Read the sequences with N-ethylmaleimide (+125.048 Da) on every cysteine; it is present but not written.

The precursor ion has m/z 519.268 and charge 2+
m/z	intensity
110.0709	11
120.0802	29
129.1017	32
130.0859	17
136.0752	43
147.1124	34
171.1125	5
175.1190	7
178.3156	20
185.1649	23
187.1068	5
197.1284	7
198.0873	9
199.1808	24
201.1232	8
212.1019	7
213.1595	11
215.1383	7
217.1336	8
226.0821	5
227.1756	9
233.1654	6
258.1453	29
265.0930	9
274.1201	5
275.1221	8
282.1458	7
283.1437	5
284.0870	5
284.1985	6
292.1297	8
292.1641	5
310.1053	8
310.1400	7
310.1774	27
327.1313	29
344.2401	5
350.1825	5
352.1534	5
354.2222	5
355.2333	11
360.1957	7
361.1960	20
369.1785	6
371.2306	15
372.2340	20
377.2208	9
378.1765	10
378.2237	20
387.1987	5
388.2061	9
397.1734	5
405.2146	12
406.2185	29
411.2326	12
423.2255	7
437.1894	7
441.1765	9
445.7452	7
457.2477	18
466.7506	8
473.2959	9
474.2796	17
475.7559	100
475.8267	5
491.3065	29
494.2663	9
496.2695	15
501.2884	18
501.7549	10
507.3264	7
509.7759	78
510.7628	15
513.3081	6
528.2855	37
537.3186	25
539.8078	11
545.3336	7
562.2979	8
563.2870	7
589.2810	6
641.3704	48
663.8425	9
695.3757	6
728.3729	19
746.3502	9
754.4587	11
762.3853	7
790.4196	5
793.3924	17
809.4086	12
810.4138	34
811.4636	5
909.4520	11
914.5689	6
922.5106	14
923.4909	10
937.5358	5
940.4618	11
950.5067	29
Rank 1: N(-17.03)EGILAFYK (70%)
Neutral mass: 1036.521 Da
Ions assigned: 641.3704 y5, 136.0752 imm(Y), 528.2855 y4, 147.1124 y1, 129.1017 y1-H2O, 120.0802 imm(F), 310.1774 y2, 728.3729 b7, 457.2477 y3, 130.0859 y1-NH3, 510.7628 prec-NH3 2+, 922.5106 y8-H2O, 754.4587 y6, 355.2333 int. GILA, 923.4909 y8-NH3, 563.2870 b6-H2O, 284.1985 int. GIL, 369.1785 a4, 284.0870 b3, 811.4636 y7, 397.1734 b4

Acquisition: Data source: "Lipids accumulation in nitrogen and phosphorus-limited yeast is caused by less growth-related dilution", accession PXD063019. Species in the dataset: Yarrowia lipolytica and Rhodotorula toruloides. Conditions of this sample: strain: IFO0880; material: cells; method: label-free data-dependent acquisition, Orbitrap Fusion Lumos. Peptides were produced with trypsin as the protease. The technique used to fragment the peptides was HCD.